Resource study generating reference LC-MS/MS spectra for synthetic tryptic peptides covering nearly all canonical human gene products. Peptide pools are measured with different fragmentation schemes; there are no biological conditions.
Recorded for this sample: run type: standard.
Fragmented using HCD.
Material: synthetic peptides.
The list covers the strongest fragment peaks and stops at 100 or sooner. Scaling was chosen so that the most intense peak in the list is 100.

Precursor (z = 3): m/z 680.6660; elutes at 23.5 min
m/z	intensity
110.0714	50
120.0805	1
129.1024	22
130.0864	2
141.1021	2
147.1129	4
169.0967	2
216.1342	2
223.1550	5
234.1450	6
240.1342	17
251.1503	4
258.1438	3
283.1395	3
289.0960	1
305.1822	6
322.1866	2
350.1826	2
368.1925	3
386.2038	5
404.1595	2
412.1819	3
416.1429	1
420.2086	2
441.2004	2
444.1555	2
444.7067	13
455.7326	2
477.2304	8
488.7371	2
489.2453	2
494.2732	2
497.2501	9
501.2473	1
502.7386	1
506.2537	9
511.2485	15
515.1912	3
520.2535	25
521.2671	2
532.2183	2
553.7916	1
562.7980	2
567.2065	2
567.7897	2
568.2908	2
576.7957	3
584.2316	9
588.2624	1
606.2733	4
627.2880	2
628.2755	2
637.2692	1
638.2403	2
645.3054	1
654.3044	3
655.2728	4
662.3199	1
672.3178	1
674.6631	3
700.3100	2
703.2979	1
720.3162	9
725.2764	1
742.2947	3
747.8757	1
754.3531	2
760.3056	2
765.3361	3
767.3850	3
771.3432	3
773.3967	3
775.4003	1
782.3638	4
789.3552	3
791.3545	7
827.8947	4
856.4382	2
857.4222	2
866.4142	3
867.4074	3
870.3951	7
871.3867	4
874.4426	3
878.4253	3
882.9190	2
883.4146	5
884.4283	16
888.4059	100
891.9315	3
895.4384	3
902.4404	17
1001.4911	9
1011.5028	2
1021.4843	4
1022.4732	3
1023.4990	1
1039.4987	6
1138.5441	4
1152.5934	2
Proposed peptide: EKQC[Carbamidomethyl]TAALHIPANEGDASK (confidence 0.99)
Modified residues: carbamidomethylation on C4
Error: +1.0 ppm
Observed mass: 2038.976 Da
Fragment assignments:
110.0714: immonium H
129.1024: y1-H2O
130.0864: y1-NH3
141.1021: int(PA-CO)
147.1129: y1
169.0967: int(PA)
216.1342: y2-H2O
223.1550: int(LH-CO)
234.1450: y2
240.1342: b2-H2O
251.1503: int(LH)
258.1438: b2
283.1395: int(PAN)
289.0960: int(QC[Carbamidomethyl])
305.1822: y3
322.1866: int(ALH)
368.1925: b3-H2O
386.2038: b3
404.1595: int(C[Carbamidomethyl]TAA)
412.1819: int(PANE)
416.1429: int(NEGD)
420.2086: y4
444.7067: y9^2
477.2304: y5
501.2473: y10^2
511.2485: b9-H2O^2
520.2535: b9^2
567.7897: b10-H2O^2
568.2908: b10-H2O^2 13C
576.7957: b10^2
584.2316: int(PANEGD)
588.2624: y6-H2O
606.2733: y6
674.6631: p-H2O^3
700.3100: b6-H2O
720.3162: y7
747.8757: y15^2
771.3432: b7-H2O
789.3552: b7
791.3545: y8
827.8947: y16^2
870.3951: y9-H2O
871.3867: y9-NH3
874.4426: a8
882.9190: y17-H2O^2
883.4146: y17-NH3^2
884.4283: b8-H2O
888.4059: y9
891.9315: y17^2
902.4404: b8
1001.4911: y10
1011.5028: a9
1021.4843: b9-H2O
1022.4732: b9-NH3
1039.4987: b9
1138.5441: y11
1152.5934: b10